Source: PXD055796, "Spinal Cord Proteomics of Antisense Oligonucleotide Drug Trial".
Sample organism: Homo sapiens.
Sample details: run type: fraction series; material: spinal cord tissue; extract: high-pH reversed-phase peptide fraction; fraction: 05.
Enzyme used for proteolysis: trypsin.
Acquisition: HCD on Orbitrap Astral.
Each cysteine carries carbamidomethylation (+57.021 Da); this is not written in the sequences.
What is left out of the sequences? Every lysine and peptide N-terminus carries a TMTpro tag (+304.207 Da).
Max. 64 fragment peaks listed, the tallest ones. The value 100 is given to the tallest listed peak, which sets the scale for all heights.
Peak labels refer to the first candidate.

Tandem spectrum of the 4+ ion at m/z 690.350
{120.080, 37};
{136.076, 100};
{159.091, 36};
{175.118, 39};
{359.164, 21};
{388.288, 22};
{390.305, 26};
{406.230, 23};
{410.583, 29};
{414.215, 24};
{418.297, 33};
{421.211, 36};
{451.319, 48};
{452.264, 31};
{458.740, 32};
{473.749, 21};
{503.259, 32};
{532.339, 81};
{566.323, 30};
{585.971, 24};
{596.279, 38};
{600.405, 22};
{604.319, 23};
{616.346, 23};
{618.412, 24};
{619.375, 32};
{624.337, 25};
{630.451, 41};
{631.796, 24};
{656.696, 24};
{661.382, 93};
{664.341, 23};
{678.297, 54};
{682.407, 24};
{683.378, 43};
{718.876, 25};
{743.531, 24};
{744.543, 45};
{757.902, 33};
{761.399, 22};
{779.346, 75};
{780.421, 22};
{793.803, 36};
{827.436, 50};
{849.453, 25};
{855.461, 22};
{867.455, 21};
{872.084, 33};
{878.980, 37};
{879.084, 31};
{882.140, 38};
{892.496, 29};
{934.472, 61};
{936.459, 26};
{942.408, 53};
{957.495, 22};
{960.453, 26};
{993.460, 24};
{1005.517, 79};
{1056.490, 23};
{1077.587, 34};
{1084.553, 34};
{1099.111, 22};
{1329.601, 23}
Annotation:
ion	m/z
Y immonium	136.076
y1	175.118
a1	390.305
b1	418.297
b2	532.339
b3	661.382
y6	678.297
y7	779.346
b6	934.472
y8	942.408
b7	1005.517
Putative IDs:
1. LNEESGALLQCALLYTSCAGQR (high)
Mods: only the fixed ones; Formula: C110[13C]7H193N31[15N]2O39S2; Calculated mass: 2757.3750 Da; Intensity explained: 31%; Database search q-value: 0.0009; Precursor neutral mass: 2757.371 Da; Residues the ladder does not order: E4-G6, L8-L14, S17-Q21